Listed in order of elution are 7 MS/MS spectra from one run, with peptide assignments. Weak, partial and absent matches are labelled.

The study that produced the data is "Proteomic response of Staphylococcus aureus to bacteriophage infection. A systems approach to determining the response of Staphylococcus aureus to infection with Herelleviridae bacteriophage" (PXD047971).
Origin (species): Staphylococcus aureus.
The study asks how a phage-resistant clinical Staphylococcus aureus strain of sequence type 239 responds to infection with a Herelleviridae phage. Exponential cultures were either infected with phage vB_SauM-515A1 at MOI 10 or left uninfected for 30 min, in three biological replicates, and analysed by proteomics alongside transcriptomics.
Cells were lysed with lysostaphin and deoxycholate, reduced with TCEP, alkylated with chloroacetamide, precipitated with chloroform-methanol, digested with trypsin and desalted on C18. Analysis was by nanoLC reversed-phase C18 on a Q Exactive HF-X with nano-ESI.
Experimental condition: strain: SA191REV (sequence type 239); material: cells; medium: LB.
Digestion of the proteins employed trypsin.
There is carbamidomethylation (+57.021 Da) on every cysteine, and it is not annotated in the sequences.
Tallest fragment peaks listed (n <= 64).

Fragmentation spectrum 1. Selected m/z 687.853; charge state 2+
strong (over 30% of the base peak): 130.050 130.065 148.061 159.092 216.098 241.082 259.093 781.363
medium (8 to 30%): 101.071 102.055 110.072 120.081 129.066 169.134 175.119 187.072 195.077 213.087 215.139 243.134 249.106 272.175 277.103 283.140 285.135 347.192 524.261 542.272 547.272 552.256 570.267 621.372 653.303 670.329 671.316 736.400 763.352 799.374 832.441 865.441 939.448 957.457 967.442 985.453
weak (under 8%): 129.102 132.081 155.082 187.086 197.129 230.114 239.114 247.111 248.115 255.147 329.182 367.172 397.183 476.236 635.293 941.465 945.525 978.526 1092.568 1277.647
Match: PGQNIEDFIVSR, probability 0.90
Modifications: none
Cleavages seen: 8 of 11
Residues whose order the peaks leave open: F8-S11
Fragment matches:
- imm(Q), 101.071
- imm(E), 102.055
- imm(F), 120.081
- b2, 155.082
- y1, 175.119
- a3, 255.147
- b3, 283.140
- b4, 397.183
- y5, 621.372
- y6, 736.400
- y7, 865.441
- y8, 978.526
- y9, 1092.568
- y11, 1277.647

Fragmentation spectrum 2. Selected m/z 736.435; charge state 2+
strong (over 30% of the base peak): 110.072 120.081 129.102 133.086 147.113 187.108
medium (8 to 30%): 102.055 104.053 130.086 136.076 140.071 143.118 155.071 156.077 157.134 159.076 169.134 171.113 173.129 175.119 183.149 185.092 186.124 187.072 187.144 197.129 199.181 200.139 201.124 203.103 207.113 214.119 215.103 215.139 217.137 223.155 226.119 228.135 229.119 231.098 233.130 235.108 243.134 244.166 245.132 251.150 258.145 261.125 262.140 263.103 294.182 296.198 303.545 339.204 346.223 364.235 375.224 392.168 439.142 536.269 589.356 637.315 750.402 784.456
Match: KVNSLEIVTLLDK, probability 0.75 or something unlisted, probability 0.25
Fragment matches:
- imm(E), 102.055
- y1-H2O, 129.102
- y1-NH3, 130.086
- y1, 147.113
- y2, 262.140
- y3, 375.224
- y5, 589.356
- b7, 784.456

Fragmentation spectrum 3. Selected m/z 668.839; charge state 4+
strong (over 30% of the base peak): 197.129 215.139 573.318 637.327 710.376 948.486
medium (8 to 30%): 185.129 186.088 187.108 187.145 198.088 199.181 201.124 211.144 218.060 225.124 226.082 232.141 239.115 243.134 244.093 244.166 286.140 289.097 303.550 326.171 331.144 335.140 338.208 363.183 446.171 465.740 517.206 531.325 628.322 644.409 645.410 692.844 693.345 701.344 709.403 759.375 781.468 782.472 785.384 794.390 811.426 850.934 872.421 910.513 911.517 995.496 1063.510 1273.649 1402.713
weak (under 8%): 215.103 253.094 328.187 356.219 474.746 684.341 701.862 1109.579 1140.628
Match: EILACGLDVLANEPIDHTHPLMGR picked at isotope +1, probability 0.99
Modifications: only the fixed ones
Cleavages seen: 13 of 23
Residues whose order the peaks leave open: E1-I2, A4-D8, A11-E13, P14-I15, P20-L21, G23-R24
Fragment matches:
- int LA, 185.129
- int AN, 186.088
- int DV-CO, 187.108
- int PI, 211.144
- int DV, 215.103
- a2, 215.139
- int CG, 218.060
- b2-H2O, 225.124
- int NE-H2O, 226.082
- y2, 232.141
- int HT, 239.115
- b2, 243.134
- int NE, 244.093
- int DH, 253.094
- int GLD, 286.140
- int ACG, 289.097
- int PID, 326.171
- int LDV, 328.187
- int CGL, 331.144
- b3-H2O, 338.208
- b3, 356.219
- y3, 363.183
- int CGLD, 446.171
- y8-H2O(2+), 465.740
- y8(2+), 474.746
- y5, 573.318
- y11-H2O(2+), 628.322
- y11(2+), 637.327
- y12-H2O(2+), 692.844
- y6-NH3, 693.345
- y6, 710.376
- y14-H2O(2+), 785.384
- y14(2+), 794.390
- y7, 811.426
- y15(2+), 850.934
- b8, 872.421
- y8, 948.486
- y9, 1063.510
- y11, 1273.649

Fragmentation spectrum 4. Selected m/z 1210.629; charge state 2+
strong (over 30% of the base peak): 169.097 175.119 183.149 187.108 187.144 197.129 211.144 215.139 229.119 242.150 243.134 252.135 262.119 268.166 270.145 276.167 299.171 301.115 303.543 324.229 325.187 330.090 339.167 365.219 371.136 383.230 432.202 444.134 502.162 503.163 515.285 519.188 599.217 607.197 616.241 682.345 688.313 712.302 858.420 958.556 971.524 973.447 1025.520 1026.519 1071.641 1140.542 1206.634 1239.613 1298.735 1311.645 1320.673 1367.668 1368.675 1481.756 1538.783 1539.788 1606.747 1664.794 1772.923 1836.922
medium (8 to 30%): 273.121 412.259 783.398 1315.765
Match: AMGNPLGLQFANSVTSGIISASER, probability 0.60 or TISGGVYFVKTAEPFEKYVER, probability 0.15 or something unlisted, probability 0.25
Another sequence also explains some of the peaks.
Fragment matches (best match):
- y1, 175.119
- y12, 1206.634
- y13, 1320.673
- y15, 1538.783
- y15 iso1, 1539.788

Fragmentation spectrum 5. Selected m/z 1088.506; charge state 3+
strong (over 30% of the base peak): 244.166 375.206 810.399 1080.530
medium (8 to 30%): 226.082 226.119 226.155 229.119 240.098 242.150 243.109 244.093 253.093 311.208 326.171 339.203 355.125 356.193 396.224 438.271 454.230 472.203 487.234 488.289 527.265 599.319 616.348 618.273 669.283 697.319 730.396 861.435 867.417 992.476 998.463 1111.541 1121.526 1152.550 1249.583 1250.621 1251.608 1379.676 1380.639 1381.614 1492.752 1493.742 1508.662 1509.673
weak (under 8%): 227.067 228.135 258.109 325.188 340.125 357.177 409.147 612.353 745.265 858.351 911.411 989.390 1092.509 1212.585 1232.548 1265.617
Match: VEQDPGALGMLGTNQNQQMQEMMNQLMPK picked at isotope +2, probability 0.90
Modifications: none
Cleavages seen: 19 of 28
Residues whose order the peaks leave open: V1-E2, P5-A7, G12-Q17, P28-K29
Fragment matches:
- int PGA, 226.119
- y2-H2O, 226.155
- b2, 229.119
- int EQ-H2O, 240.098
- int QL, 242.150
- int NQ, 243.109
- int QD, 244.093
- y2, 244.166
- int EQ, 258.109
- int PGAL, 339.203
- int NQL, 356.193
- b3, 357.177
- y3, 375.206
- int PGALG, 396.224
- b4, 472.203
- int MNQL, 487.234
- y4, 488.289
- int PGALGM, 527.265
- y5-NH3, 599.319
- y5, 616.348
- b7, 697.319
- y6, 730.396
- b8, 810.399
- y7, 861.435
- b9, 867.417
- y8, 992.476
- b10, 998.463
- b11, 1111.541
- y9, 1121.526
- y10-NH3, 1232.548
- y10, 1249.583
- b13-H2O, 1251.608
- y11, 1380.639
- y12, 1508.662
- y12 iso1, 1509.673

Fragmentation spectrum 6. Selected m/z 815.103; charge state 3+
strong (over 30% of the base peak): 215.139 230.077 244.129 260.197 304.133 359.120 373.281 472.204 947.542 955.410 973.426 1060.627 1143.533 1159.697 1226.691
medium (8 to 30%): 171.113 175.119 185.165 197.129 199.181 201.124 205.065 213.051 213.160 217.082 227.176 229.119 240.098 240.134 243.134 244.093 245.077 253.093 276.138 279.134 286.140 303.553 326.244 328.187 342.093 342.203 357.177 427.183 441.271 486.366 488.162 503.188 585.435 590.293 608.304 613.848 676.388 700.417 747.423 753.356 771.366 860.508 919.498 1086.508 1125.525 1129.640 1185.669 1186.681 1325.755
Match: ELLDHYSDLGLDEQDLVILLK picked at isotope +2, probability 0.99
Modifications: none
Cleavages seen: 11 of 20
Residues whose order the peaks leave open: E1-L2, L3-H5, S7-D8, D12-L16, L20-K21
Fragment matches:
- a2, 215.139
- b2, 243.134
- y2, 260.197
- int DLG, 286.140
- int LVI, 326.244
- int DLV, 328.187
- int LLD, 342.203
- int QDL, 357.177
- y3, 373.281
- int DLVI, 441.271
- y4, 486.366
- int DEQD, 488.162
- int DHYS, 503.188
- y5, 585.435
- b5-H2O, 590.293
- b5, 608.304
- b6-H2O, 753.356
- b6, 771.366
- b8-H2O, 955.410
- b8, 973.426
- b9, 1086.508
- b10-H2O, 1125.525
- b10, 1143.533
- y10, 1185.669
- y10 iso1, 1186.681

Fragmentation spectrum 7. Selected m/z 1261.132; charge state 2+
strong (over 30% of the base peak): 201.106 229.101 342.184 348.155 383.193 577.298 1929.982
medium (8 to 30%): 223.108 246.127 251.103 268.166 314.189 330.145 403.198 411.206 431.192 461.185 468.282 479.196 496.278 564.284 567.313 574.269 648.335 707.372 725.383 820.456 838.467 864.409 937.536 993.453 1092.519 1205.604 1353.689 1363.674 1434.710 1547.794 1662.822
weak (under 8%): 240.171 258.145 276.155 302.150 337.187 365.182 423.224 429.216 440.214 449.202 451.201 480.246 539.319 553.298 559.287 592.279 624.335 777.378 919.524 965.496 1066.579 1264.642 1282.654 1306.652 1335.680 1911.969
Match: SYPMIPGIDLAGTIVESEAPGFEK, probability 0.95
Modifications: none
Cleavages seen: 19 of 23
Residues whose order the peaks leave open: S1-Y2, P6-I8, E23-K24
Fragment matches:
- int PM-CO, 201.106
- a2, 223.108
- int PM, 229.101
- b2, 251.103
- y2-H2O, 258.145
- int IPG, 268.166
- y2, 276.155
- int PGF, 302.150
- b3-H2O, 330.145
- int PMI, 342.184
- b3, 348.155
- int PGID, 383.193
- y3, 423.224
- int PGFE, 431.192
- a4, 451.201
- b4-H2O, 461.185
- b4, 479.196
- y4, 480.246
- int PGIDL, 496.278
- y5-H2O, 559.287
- a5, 564.284
- int PGIDLA, 567.313
- b5-H2O, 574.269
- y5, 577.298
- b5, 592.279
- y6, 648.335
- y7, 777.378
- y8, 864.409
- y19(2+), 965.496
- y9, 993.453
- y10, 1092.519
- y11, 1205.604
- y12, 1306.652
- y13, 1363.674
- y14, 1434.710
- y15, 1547.794
- y16, 1662.822
- y19-H2O, 1911.969
- y19, 1929.982